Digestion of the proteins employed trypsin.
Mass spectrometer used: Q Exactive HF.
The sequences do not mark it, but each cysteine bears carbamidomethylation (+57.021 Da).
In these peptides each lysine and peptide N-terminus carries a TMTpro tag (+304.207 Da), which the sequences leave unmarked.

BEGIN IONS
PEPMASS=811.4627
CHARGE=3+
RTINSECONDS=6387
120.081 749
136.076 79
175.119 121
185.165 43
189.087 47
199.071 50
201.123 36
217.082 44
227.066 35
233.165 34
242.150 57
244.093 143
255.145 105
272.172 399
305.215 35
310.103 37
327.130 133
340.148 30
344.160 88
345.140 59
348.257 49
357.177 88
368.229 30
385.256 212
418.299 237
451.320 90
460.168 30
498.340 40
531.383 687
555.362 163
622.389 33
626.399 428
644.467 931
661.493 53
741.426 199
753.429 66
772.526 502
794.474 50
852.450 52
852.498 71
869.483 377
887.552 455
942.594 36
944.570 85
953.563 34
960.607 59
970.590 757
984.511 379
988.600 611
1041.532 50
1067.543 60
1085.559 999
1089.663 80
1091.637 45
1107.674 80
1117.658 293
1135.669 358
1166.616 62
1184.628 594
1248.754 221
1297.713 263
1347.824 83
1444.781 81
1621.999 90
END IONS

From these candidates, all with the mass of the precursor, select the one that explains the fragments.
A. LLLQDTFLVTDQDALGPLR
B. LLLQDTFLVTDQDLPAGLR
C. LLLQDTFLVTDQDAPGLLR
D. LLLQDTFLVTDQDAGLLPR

LLLQDTFLVTDQDAGLLPR, candidate D.

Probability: 99%
Assigned peaks:
* 120.081 = imm(F)
* 175.119 = y1
* 189.087 = internal-DT-CO
* 199.071 = internal-DT-H2O
* 201.123 = internal-VT
* 217.082 = internal-DT
* 242.150 = internal-LQ
* 244.093 = internal-QD
* 255.145 = y2-NH3
* 272.172 = y2
* 305.215 = intact tag
* 327.130 = internal-QDT-H2O
* 345.140 = internal-QDT
* 357.177 = internal-LQD
* 368.229 = y3-NH3
* 385.256 = y3
* 418.299 = b1
* 460.168 = internal-TDQD
* 498.340 = y4
* 531.383 = b2
* 555.362 = y5
* 626.399 = y6
* 644.467 = b3
* 741.426 = y7
* 772.526 = b4
* 852.450 = y8-NH3
* 869.483 = y8
* 887.552 = b5
* 960.607 = a6
* 970.590 = b6-H2O
* 984.511 = y9
* 988.600 = b6
* 1067.543 = y10-H2O
* 1085.559 = y10
* 1107.674 = a7
* 1117.658 = b7-H2O
* 1135.669 = b7
* 1166.616 = y11-H2O
* 1184.628 = y11
* 1248.754 = b8
* 1297.713 = y12
* 1347.824 = b9
* 1444.781 = y13